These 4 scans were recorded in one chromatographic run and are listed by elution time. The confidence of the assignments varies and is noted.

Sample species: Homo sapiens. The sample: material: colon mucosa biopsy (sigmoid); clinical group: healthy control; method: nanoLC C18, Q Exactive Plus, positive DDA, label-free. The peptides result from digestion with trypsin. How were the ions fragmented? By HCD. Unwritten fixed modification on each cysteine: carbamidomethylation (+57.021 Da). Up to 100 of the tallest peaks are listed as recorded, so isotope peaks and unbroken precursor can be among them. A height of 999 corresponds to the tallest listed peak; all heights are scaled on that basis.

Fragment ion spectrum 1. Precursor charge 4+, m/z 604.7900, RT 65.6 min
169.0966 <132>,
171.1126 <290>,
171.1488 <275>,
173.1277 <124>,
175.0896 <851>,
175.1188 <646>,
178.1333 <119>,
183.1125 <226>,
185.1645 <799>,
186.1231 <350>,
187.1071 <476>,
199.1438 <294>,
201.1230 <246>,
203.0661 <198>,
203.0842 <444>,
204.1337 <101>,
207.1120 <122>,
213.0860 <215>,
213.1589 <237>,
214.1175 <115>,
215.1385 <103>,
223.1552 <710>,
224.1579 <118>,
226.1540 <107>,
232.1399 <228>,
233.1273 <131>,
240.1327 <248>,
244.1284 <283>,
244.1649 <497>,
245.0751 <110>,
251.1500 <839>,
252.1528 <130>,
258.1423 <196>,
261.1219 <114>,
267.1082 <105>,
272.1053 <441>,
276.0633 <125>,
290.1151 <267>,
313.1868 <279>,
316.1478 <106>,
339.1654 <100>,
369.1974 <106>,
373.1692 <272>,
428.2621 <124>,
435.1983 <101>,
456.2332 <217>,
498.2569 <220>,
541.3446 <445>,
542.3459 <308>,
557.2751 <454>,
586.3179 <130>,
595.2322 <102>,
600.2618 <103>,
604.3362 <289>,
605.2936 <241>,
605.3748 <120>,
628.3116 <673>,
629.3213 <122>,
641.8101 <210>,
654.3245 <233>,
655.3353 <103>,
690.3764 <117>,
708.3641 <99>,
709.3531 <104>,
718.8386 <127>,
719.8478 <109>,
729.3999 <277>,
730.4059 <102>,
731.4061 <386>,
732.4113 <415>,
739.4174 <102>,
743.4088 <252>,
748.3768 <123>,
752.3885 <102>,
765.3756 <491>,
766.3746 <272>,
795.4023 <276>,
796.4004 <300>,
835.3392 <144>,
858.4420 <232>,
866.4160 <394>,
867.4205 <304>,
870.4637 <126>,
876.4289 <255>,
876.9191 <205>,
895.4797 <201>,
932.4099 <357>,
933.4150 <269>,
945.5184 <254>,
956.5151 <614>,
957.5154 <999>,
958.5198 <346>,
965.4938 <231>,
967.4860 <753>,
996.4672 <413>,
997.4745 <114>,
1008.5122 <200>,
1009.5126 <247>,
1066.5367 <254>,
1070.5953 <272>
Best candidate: [Acetyl]-MASVGLSDIAM[Oxidation]DTTVTHATSHGR - 0.65; alternatively [Acetyl]-M[Oxidation]ASVGLSDIAMDTTVTHATSHGR - 0.25
Positional isomers that this scan does not fully resolve.
Neutral mass: 2415.131 Da
Peak identities for the first candidate: [(175.12, "y1"), (232.14, "y2"), (369.20, "y3"), (456.23, "y4"), (557.28, "y5"), (628.31, "y6"), (765.38, "y7"), (866.42, "y8"), (965.49, "y9"), (1066.54, "y10"), (641.81, "y12^2"), (748.38, "y22^3"), (766.37, "y7 M+1"), (867.42, "y8 M+1")]

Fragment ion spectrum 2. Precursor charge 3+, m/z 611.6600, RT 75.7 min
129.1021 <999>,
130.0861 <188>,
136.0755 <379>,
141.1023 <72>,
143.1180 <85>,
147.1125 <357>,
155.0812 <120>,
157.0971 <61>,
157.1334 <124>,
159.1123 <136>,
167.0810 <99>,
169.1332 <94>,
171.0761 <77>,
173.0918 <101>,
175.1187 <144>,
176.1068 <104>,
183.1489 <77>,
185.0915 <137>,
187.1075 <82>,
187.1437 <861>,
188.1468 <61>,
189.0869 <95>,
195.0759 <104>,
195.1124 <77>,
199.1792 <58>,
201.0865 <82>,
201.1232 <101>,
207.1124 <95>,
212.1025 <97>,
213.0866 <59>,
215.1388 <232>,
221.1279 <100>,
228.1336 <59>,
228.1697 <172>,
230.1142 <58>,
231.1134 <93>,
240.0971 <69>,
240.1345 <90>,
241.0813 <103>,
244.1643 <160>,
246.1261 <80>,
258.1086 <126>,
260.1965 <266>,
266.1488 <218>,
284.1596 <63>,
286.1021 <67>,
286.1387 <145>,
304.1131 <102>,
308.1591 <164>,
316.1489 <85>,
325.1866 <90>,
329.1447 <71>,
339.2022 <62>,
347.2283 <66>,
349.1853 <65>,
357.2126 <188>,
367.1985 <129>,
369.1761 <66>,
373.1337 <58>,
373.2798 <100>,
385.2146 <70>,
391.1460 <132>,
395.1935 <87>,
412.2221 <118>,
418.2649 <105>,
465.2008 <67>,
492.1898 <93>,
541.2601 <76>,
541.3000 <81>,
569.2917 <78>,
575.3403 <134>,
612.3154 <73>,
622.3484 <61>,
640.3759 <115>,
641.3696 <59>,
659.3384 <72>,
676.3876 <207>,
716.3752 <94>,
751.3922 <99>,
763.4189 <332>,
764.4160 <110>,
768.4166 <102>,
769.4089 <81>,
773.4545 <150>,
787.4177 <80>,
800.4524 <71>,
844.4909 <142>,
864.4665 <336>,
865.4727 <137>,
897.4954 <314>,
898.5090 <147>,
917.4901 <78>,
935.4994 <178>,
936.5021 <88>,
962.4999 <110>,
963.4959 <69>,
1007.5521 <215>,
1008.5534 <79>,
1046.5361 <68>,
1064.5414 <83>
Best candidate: VKEPSVQEATSTSDILK selected as M+1 - 0.90
Neutral mass: 1831.958 Da (M+1 peak)
Peak identities: [(147.11, "y1"), (260.20, "y2"), (373.28, "y3"), (187.14, "y3^2"), (575.34, "y5"), (676.39, "y6"), (763.42, "y7"), (864.47, "y8"), (935.50, "y9"), (1064.54, "y10"), (228.17, "b2"), (357.21, "b3"), (541.30, "b5"), (768.42, "b7"), (129.10, "y1-H2O"), (130.09, "y1-NH3"), (917.49, "y9-H2O"), (1046.54, "y10-H2O"), (339.20, "b3-H2O"), (622.35, "b6-H2O"), (751.39, "b7-NH3"), (266.15, "internal PSV-H2O"), (284.16, "internal PSV"), (286.10, "internal TSD-H2O"), (304.11, "internal TSD"), (316.15, "internal SDI"), (329.14, "internal QEA"), (391.15, "internal STSD"), (541.26, "internal PSVQE"), (764.42, "y7 M+1"), (865.47, "y8 M+1"), (936.50, "y9 M+1")]

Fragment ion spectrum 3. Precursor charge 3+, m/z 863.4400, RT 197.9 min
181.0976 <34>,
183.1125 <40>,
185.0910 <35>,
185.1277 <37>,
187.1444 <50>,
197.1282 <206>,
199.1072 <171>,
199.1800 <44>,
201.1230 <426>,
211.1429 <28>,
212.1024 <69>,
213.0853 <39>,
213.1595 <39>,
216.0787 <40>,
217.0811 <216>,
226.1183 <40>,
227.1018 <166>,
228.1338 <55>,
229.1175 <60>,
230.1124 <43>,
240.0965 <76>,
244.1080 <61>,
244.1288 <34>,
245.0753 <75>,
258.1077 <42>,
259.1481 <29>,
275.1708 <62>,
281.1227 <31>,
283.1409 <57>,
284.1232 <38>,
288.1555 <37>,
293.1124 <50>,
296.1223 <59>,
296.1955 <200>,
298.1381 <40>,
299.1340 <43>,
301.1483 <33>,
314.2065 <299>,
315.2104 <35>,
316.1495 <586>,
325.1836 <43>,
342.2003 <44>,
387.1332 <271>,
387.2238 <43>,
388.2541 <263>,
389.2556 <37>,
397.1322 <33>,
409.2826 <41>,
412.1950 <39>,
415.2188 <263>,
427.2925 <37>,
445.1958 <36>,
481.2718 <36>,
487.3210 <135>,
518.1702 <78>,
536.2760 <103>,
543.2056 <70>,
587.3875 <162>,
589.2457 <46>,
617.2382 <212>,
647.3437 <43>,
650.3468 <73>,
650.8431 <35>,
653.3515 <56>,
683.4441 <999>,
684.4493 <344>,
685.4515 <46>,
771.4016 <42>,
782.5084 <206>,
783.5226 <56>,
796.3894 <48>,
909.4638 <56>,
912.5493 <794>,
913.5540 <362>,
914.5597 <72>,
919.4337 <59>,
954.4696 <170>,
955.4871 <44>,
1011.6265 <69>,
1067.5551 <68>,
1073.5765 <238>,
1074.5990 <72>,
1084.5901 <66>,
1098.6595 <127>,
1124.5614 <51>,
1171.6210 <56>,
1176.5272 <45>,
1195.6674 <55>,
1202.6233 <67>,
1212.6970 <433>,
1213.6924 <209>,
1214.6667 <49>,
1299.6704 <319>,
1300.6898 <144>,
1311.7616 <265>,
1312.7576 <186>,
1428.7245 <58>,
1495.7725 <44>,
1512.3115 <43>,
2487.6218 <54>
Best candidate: SILIDESTQATEPECMVPVVLGAK selected as M+1 - 0.90
Neutral mass: 2587.298 Da (M+1 peak)
Peak identities: [(275.17, "y3"), (388.25, "y4"), (487.32, "y5"), (683.44, "y7"), (782.51, "y8"), (1073.58, "y10"), (1202.62, "y11"), (1299.67, "y12"), (650.35, "y12^2"), (1428.72, "y13"), (201.12, "b2"), (314.21, "b3"), (427.29, "b4"), (183.11, "b2-H2O"), (296.20, "b3-H2O"), (409.28, "b4-H2O"), (653.35, "b6-H2O"), (283.14, "internal TQA-H2O"), (301.15, "internal TQA"), (342.20, "internal LID"), (387.13, "internal PEC"), (518.17, "internal PECM"), (617.24, "internal PECMV"), (315.21, "b3 M+1"), (389.26, "y4 M+1"), (650.84, "y12^2 M+1"), (684.45, "y7 M+1"), (685.45, "y7 M+2")]

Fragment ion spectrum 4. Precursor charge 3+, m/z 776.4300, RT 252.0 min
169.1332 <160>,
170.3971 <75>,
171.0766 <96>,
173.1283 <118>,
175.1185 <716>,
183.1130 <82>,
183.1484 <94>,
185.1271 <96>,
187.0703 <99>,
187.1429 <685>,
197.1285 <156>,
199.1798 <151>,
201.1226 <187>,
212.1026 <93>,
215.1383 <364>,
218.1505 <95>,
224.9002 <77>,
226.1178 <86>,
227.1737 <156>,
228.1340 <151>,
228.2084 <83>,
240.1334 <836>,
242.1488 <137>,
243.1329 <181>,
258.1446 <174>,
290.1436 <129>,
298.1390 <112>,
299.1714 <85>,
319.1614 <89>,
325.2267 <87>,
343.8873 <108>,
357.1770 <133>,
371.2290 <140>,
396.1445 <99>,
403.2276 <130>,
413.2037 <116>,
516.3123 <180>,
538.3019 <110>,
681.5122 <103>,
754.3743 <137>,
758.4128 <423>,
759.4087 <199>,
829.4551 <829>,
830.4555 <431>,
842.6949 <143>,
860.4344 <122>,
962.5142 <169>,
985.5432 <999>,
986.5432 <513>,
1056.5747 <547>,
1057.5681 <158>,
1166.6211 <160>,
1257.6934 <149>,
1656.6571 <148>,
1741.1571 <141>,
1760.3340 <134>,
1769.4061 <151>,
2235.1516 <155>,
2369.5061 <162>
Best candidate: GTVLLDLQETSLAGVANQLLDR selected as M+1 - 0.90
Neutral mass: 2326.268 Da (M+1 peak)
Peak identities: [(175.12, "y1"), (290.14, "y2"), (403.23, "y3"), (516.31, "y4"), (758.41, "y6"), (829.46, "y7"), (985.54, "y9"), (1056.57, "y10"), (258.14, "b3"), (371.23, "b4"), (240.13, "b3-H2O"), (173.13, "internal TV-CO"), (183.11, "internal TV-H2O"), (185.13, "internal LA"), (199.18, "internal LL-CO"), (201.12, "internal TV"), (227.17, "internal LL"), (228.13, "internal AGV"), (242.15, "internal LQ"), (299.17, "internal AGVA"), (357.18, "internal DLQ"), (830.46, "y7 M+1"), (986.54, "y9 M+1")]